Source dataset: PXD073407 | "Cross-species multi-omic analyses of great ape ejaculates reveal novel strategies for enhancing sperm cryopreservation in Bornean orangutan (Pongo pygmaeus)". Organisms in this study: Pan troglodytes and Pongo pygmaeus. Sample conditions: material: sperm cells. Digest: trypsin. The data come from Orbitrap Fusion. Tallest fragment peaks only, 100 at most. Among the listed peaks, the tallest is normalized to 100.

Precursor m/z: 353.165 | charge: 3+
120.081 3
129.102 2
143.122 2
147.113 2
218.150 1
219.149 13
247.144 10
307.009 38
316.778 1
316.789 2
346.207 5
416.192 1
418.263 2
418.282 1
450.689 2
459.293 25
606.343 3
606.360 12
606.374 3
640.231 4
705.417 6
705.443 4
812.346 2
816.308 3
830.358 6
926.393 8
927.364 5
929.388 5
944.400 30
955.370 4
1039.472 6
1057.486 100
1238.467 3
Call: INASTDSLAK plus a calcium ion in place of two protons (+37.947 Da), site not determined
Confidence: high
Precursor neutral mass: 1056.473 Da
Peak labels:
mz,ion
1057.486,prec
944.400,y9
926.393,y9-H2O
830.358,y8
927.364,y9-NH3
640.231,b6
812.346,y8-H2O
147.113,y1
418.263,y4
129.102,y1-H2O
218.150,y2